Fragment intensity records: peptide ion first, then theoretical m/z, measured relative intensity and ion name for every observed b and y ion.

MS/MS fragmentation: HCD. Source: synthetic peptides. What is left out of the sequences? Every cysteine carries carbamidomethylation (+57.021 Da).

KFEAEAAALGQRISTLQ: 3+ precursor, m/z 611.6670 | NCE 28
147.076 29 y1
260.160 5 y2
338.669 2 b6^2+
361.208 2 y3
374.187 7 b7^2+
409.706 12 b8^2+
466.248 8 b9^2+
494.759 2 b10^2+
605.293 5 b5
636.838 17 b12^2+
676.330 7 b6
679.375 2 y13^2+
693.380 22 b13^2+
736.896 26 b14^2+
747.367 15 b7
779.415 15 y15^2+
787.420 90 b15^2+
818.404 38 b8
843.962 100 b16^2+
845.484 3 y7
902.505 10 y8
931.488 4 b9

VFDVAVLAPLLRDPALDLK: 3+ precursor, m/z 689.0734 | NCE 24
147.113 2 y1
247.144 24 b2
260.197 11 y2
362.171 49 b3
375.224 2 y3
461.239 11 b4
532.277 18 b5
625.877 15 y11^2+
631.345 9 b6
656.398 13 y6
661.396 36 y12^2+
717.938 57 y13^2+
744.429 3 b7
767.472 61 y14^2+
802.990 100 y15^2+
815.466 1 b8
852.525 23 y16^2+
910.038 87 y17^2+
983.572 11 y18^2+
1250.747 3 y11

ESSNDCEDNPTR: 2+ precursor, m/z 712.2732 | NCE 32
175.119 15 y1
217.082 9 b2
276.167 9 y2
373.219 100 y3
487.262 52 y4
533.184 6 b5
602.289 38 y5
731.332 47 y6
891.362 62 y7
1006.389 44 y8
1120.432 20 y9
1207.464 18 y10

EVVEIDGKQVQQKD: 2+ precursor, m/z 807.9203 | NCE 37
229.118 100 b2
262.140 20 y2
328.187 20 b3
390.198 4 y3
457.229 18 b4
465.754 2 y8^2+
518.257 9 y4
523.267 2 y9^2+
579.809 3 y10^2+
617.325 9 y5
685.340 3 b6
745.384 6 y6
930.500 17 y8
998.515 5 b9
1045.527 20 y9
1158.611 9 y10
1287.654 9 y11
1386.722 3 y12

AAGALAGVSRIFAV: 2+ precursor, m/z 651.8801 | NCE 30
118.086 5 y1
143.081 9 b2
189.123 13 y2
200.103 34 b3
271.140 54 b4
336.192 4 y3
384.224 33 b5
427.746 12 b10^2+
449.276 1 y4
455.261 14 b6
484.288 4 b11^2+
512.283 4 b7
557.822 1 b12^2+
593.341 3 b13^2+
605.377 6 y5
611.351 2 b8
616.362 1 y13^2+
692.409 27 y6
791.477 12 y7
848.499 100 y8
854.484 8 b10
919.536 95 y9
967.568 14 b11
1032.620 34 y10
1103.657 2 y11
1114.637 9 b12
1160.679 7 y12
1185.674 3 b13

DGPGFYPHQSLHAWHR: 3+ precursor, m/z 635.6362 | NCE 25
173.056 3 b2
175.119 5 y1
270.108 3 b3
312.178 3 y2
327.130 8 b4
353.680 4 y5^2+
453.738 1 y7^2+
474.198 18 b5
498.257 5 y3
517.768 3 y8^2+
569.294 8 y4
586.297 27 y9^2+
634.823 100 y10^2+
637.262 9 b6
668.807 3 b12^2+
704.326 1 b13^2+
706.353 5 y5
716.355 59 y11^2+
789.889 26 y12^2+
818.400 30 y13^2+
866.926 8 y14^2+
906.469 3 y7
1034.528 3 y8

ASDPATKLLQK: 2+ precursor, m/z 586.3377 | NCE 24
147.113 8 y1
159.076 3 b2
274.103 6 b3
275.171 4 y2
371.156 1 b4
388.255 3 y3
442.193 2 b5
449.790 100 y8^2+
501.340 3 y4
507.303 26 y9^2+
513.285 2 b10^2+
543.241 2 b6
550.819 11 y10^2+
629.434 3 y5
730.482 6 y6
784.420 3 b8
801.519 3 y7
897.504 6 b9
898.572 23 y8
1013.599 4 y9
1025.563 7 b10

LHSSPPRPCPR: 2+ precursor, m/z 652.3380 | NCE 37
175.119 15 y1
251.150 100 b2
338.182 17 b3
440.235 21 y7^2+
527.267 15 y9^2+
529.255 18 y4
595.796 28 y10^2+
879.462 8 y7
1053.526 24 y9

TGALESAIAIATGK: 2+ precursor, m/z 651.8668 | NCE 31
147.113 2 y1
159.076 38 b2
204.134 9 y2
230.114 100 b3
305.182 17 y3
343.198 23 b4
376.219 34 y4
472.240 14 b5
489.303 13 y5
537.314 2 y11^2+
559.272 2 b6
560.340 25 y6
630.309 4 b7
673.424 20 y7
743.393 2 b8
744.461 17 y8
814.430 3 b9
831.493 51 y9
960.536 45 y10
1073.620 14 y11
1144.657 3 y12
1201.679 1 y13

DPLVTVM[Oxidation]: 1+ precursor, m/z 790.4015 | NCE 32
166.053 55 y1
213.087 17 b2
265.122 22 y2
326.171 100 b3
366.169 18 y3
425.239 31 b4
465.238 8 y4
526.287 26 b5
625.356 2 b6
675.375 1 y6

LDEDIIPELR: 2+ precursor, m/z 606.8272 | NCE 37
175.119 22 y1
229.118 42 b2
288.203 50 y2
358.161 14 b3
417.246 3 y3
473.188 25 b4
514.298 100 y4
586.272 3 b5
627.382 48 y5
740.466 31 y6
855.493 24 y7
984.536 18 y8
1099.563 15 y9

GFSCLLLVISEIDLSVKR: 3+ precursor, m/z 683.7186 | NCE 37
175.119 24 y1
205.097 25 b2
245.161 3 y4^2+
292.129 10 b3
301.703 3 y5^2+
303.214 6 y2
359.216 4 y6^2+
402.282 6 y3
415.758 2 y7^2+
489.314 21 y4
523.796 11 y9^2+
565.244 3 b5
580.338 12 y10^2+
602.398 50 y5
629.872 6 y11^2+
678.328 2 b6
686.414 7 y12^2+
717.425 42 y6
791.412 2 b7
830.509 36 y7
890.480 2 b8
959.552 24 y8
1046.584 100 y9
1159.668 68 y10
1258.737 35 y11
1371.821 16 y12
1484.905 5 y13

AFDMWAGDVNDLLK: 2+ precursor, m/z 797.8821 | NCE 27
147.113 5 y1
219.113 11 b2
260.197 5 y2
334.140 73 b3
373.281 4 y3
465.180 13 b4
488.308 3 y4
565.796 4 y10^2+
602.351 8 y5
631.316 2 y11^2+
651.260 18 b5
701.419 12 y6
722.297 13 b6
779.318 1 b7
816.446 9 y7
873.468 85 y8
894.345 1 b8
944.505 100 y9
993.413 1 b9
1130.584 58 y10
1261.625 9 y11
1376.651 13 y12